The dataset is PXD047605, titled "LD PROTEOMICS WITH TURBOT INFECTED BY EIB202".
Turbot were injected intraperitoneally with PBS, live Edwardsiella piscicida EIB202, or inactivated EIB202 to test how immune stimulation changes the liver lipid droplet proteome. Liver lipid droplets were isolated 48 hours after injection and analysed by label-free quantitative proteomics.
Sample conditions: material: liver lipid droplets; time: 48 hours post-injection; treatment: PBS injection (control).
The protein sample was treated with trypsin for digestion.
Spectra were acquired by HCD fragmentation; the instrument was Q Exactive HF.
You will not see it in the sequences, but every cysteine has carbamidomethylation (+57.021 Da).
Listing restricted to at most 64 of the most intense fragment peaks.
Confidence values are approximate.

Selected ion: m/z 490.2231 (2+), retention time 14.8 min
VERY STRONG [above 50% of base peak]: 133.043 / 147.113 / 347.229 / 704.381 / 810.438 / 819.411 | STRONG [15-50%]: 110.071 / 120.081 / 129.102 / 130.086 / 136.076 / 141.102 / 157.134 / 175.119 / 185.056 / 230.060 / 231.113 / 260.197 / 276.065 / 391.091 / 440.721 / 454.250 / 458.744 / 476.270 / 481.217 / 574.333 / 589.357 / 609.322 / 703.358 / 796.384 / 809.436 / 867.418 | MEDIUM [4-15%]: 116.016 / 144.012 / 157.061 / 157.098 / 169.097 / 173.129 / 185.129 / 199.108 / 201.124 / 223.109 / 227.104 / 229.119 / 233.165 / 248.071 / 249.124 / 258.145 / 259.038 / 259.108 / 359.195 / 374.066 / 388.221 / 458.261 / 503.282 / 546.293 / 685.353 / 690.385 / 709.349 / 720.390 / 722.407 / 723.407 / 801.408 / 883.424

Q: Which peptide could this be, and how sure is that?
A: CDDLESLK
Assignment confidence: confident
Close rivals: none

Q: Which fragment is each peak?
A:
* 129.102 = y1-H2O
* 130.086 = y1-NH3
* 133.043 = a1
* 147.113 = y1
* 173.129 = internal SL-CO
* 201.124 = internal SL
* 229.119 = internal DL
* 248.071 = a2
* 260.197 = y2
* 276.065 = b2
* 347.229 = y3
* 391.091 = b3
* 458.261 = y4-H2O
* 476.270 = y4
* 481.217 = precursor-H2O 2+
* 589.357 = y5
* 704.381 = y6
* 819.411 = y7